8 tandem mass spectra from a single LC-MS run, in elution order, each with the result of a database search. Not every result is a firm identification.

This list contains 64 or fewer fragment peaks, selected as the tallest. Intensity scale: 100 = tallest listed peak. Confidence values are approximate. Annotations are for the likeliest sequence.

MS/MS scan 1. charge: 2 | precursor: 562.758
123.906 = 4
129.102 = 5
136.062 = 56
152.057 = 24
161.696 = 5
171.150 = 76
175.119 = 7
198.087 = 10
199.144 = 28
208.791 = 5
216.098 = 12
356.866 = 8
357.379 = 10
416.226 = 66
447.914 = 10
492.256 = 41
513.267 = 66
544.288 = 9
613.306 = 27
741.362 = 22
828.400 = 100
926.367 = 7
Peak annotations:
y8-H3PO4 828.400
a2 171.150
y4 416.226
b2 199.144
y6-H3PO4 613.306
y7-H3PO4 741.362
SQ internal 216.098
SQ-H2O internal 198.087
y5 544.288
y1 175.119
y8 926.367
Candidates, best first: {"VVSQS[+79.9663]QPGSR": "very likely, 95%"}

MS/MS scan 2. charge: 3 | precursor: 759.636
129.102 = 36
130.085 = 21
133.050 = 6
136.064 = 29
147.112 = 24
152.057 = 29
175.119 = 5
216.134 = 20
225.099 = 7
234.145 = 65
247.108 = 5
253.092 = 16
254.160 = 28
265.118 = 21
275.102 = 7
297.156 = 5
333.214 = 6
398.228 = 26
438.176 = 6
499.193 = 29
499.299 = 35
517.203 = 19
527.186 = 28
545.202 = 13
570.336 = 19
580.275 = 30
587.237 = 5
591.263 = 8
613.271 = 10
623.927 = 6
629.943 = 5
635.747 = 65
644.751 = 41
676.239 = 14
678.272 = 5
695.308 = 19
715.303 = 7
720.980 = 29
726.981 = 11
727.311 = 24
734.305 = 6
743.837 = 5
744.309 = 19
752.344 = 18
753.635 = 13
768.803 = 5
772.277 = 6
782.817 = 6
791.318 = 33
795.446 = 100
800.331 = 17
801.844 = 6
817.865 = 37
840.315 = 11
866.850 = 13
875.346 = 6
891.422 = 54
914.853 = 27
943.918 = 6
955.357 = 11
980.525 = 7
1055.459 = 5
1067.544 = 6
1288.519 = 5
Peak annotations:
y2 234.145
y8 891.422
b11-H3PO4++ 644.751
y15-H3PO4++ 817.865
y1-H2O 129.102
y5 580.275
b4-H2O 527.186
y1 147.112
prec-H3PO4+++ isotope 727.311
a2 265.118
y1-NH3 130.085
y2-H2O 216.134
y13++ 744.309
y6 695.308
a4 517.203
y14-H3PO4++ 752.344
b14-H3PO4++ 800.331
DH internal 253.092
b5 676.239
y15++ 866.850
b4 545.202
prec-H2O+++ 753.635
b14-H2O++ 840.315
prec-H3PO4+++ 726.981
b2-H2O 275.102
DH-CO internal 225.099
y17-H3PO4++ 943.918
y16+++ 623.927
b6-H2O 772.277
y3 333.214
y6-NH3 678.272
Candidates, best first: {"EYDHMNGSRES[+79.9663]PVDC[+57.0215]SVSK": "very likely, 85%", "EYDHMNGS[+79.9663]RESPVDC[+57.0215]SVSK": "long shot, 10%"}
The site of the modification is ambiguous.

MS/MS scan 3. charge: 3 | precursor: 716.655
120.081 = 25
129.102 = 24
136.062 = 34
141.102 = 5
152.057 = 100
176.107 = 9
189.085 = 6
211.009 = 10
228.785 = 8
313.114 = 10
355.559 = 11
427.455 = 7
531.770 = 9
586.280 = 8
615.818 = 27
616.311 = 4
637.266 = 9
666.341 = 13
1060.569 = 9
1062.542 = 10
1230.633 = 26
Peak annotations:
y11++ 615.818
y11 1230.633
imm. F 120.081
y1-H2O 129.102
y12++ 666.341
y9 1062.542
y9++ 531.770
Candidates, best first: {"FTS[+79.9663]QDASTPASSELNKQEK": "long shot, 30%", "FT[+79.9663]SQDASTPASSELNKQEK": "long shot, 20%", "FTSQDAS[+79.9663]TPASSELNKQEK": "long shot, 10%"}
The site of the modification is ambiguous.

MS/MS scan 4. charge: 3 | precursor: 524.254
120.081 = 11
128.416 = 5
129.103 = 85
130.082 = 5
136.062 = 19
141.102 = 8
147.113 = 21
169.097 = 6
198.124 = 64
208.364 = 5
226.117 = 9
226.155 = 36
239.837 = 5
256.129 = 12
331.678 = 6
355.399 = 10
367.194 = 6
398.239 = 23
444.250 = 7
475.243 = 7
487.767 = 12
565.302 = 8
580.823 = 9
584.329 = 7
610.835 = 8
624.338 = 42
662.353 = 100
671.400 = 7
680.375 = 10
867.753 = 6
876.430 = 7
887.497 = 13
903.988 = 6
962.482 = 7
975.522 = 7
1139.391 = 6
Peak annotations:
y6 662.353
y1-H2O 129.103
y12++ 624.338
y1 147.113
y8 887.497
y9++ 487.767
imm. F 120.081
y11++ 580.823
b3-H3PO4 226.117
y5 565.302
y8++ 444.250
y6++ 331.678
Candidates, best first: {"GS[+79.9663]VSSVSPKPPSSFK": "very likely, 95%"}

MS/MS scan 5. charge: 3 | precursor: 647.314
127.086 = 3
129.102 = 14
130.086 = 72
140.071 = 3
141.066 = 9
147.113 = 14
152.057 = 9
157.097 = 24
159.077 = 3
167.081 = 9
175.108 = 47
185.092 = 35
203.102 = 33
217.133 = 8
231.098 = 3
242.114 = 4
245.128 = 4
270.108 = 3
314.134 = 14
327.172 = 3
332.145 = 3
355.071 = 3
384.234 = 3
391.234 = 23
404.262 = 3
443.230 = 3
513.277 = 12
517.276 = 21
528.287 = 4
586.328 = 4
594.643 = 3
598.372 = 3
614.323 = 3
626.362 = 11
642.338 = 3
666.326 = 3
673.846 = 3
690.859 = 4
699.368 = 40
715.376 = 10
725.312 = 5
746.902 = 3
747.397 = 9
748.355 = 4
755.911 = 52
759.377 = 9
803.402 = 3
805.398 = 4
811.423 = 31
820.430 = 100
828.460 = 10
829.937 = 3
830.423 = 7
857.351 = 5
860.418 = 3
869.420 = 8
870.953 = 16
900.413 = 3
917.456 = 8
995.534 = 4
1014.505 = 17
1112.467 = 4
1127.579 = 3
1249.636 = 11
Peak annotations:
y15-H3PO4++ 820.430
y1-NH3 130.086
y14-H3PO4++ 755.911
a2 175.108
y13-H3PO4++ 699.368
b2-H2O 185.092
b2 203.102
b7-NH3 811.423
y3 391.234
y5-H3PO4 517.276
y10-H3PO4 1014.505
y16-H3PO4++ 870.953
y1-H2O 129.102
b3-H2O 314.134
y1 147.113
EINR internal 513.277
b7 828.460
b6 715.376
SA-H2O internal 141.066
y7-H3PO4 759.377
PF-CO internal 217.133
y15++ 869.420
y8-H3PO4 830.423
y7 857.351
PF internal 245.128
y13++ 748.355
y10 1112.467
y15-H2O++ 860.418
INR internal 384.234
b3 332.145
TE internal 231.098
SA internal 159.077
y11-H3PO4 1127.579
Candidates, best first: {"TTEINRLPSANQGS[+79.9663]PFK": "near certain, 99%"}

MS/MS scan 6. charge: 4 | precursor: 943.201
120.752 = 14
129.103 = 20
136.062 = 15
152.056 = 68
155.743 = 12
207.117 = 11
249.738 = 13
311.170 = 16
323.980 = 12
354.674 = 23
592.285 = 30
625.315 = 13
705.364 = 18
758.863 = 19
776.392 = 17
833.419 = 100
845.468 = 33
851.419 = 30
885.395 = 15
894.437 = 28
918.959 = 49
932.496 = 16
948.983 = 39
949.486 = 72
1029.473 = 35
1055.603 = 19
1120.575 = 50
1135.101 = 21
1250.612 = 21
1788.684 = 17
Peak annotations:
y8 833.419
y18++ isotope 949.486
y11 1120.575
y18++ 948.983
y5 592.285
y6 705.364
b3-H3PO4 311.170
y9 932.496
y12++ 625.315
Candidates, best first: {"S[+79.9663]LQHQEQLEDSKELQPVVSHQETSVGALGSLC[+57.0215]R": "likely, 80%", "SLQHQEQLEDS[+79.9663]KELQPVVSHQETSVGALGSLC[+57.0215]R": "long shot, 10%"}
The site of the modification is ambiguous.

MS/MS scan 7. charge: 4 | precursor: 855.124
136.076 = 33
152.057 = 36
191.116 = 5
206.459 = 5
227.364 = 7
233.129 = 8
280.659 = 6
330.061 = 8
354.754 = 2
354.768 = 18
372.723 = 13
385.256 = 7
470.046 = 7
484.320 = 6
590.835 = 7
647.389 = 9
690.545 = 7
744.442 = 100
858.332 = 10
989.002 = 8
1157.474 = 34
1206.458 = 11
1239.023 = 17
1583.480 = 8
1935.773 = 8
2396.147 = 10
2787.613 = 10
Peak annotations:
y6 744.442
b22-H3PO4++ 1157.474
imm. Y 136.076
y6++ 372.723
b22++ 1206.458
y5 647.389
y3 385.256
y4 484.320
Candidates, best first: {"ARTDEVPAGGSRS[+79.9663]EAEDEDDEDYVPYVPLR": "long shot, 20%", "ARTDEVPAGGS[+79.9663]RSEAEDEDDEDYVPYVPLR": "long shot, 20%", "ART[+79.9663]DEVPAGGSRSEAEDEDDEDYVPYVPLR": "long shot, 20%"}
The site of the modification is ambiguous.

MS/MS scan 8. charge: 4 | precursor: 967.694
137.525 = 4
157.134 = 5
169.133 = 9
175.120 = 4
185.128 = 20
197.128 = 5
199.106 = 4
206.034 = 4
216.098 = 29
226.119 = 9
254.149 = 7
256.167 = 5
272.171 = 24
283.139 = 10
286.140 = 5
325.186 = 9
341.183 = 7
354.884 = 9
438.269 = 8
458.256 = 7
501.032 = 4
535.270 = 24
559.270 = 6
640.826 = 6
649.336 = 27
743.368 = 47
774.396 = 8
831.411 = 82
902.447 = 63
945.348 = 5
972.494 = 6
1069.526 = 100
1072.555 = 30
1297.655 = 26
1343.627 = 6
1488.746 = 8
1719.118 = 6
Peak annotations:
y7 831.411
y8 902.447
y10 1072.555
SQ internal 216.098
y12++ 649.336
y12 1297.655
y2 272.171
b2 185.128
PQG internal 283.139
b4-H2O 325.186
PQ internal 226.119
PV-CO internal 169.133
b5-H2O 438.269
y6 774.396
PVGS internal 341.183
y3 458.256
PVG internal 254.149
y12-NH3++ 640.826
b13 1343.627
a2 157.134
b3 256.167
PST internal 286.140
PV internal 197.128
y1 175.120
TP internal 199.106
Candidates, best first: {"ALASIYSPDHSSNNFSSS[+79.9663]PSTPVGSPQGLAGTSQWPR": "long shot, 25%", "ALASIYSPDHSSNNFSSSPST[+79.9663]PVGSPQGLAGTSQWPR": "long shot, 15%", "ALASIYSPDHSSNNFSSSPSTPVGS[+79.9663]PQGLAGTSQWPR": "long shot, 10%", "ALASIYS[+79.9663]PDHSSNNFSSSPSTPVGSPQGLAGTSQWPR": "long shot, 10%"}
The site of the modification is ambiguous.

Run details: The biological source of the sample is Homo sapiens. Recorded for this sample: strain: Nalm-6; material: leukaemia cells isolated from co-culture; health: acute lymphoblastic leukaemia; medium: RPMI 1640 with 10% FBS; extract: phosphopeptides (TiO2 enrichment). The digesting enzyme was trypsin. The data come from Q Exactive.